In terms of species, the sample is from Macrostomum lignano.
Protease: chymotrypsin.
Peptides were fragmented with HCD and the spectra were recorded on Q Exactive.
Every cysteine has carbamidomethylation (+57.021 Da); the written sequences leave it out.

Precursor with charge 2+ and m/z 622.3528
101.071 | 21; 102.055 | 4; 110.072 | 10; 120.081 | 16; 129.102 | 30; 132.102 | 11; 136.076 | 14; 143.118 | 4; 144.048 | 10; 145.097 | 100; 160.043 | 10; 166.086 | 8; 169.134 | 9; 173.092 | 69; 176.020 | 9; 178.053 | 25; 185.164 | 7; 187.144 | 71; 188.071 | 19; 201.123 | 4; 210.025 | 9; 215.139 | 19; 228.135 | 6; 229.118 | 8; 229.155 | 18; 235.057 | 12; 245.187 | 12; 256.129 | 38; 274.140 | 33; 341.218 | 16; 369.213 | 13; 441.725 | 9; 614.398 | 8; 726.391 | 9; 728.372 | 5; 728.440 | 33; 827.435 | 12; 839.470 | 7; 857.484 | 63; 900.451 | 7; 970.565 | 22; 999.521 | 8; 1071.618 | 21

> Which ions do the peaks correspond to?
y1+ at 132.102, y2+ at 245.187, y5+ at 614.398, y6+ at 728.440, y7+ at 857.484, y8+ at 970.565, y9+ at 1071.618, b2+ at 173.092, b3+ at 274.140, b8+ at 900.451, b9+ at 999.521, y7-H2O+ at 839.470, b3-H2O+ at 256.129, b4-H2O+ at 369.213, b8-H2O++ at 441.725, a2+ at 145.097, internal-TI-CO at 187.144, internal-TI at 215.139, Imm-E at 102.055

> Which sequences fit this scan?
TATIENNRVIL, confident, 99%

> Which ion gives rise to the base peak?
m/z 145.097, ion a2+, the first 2 residues (TA), charge 1+, minus CO.

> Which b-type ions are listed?
b2, b3, b8 and b9.

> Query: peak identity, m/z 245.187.
m/z 245.187, ion y2+, the last 2 residues (IL), charge 1+.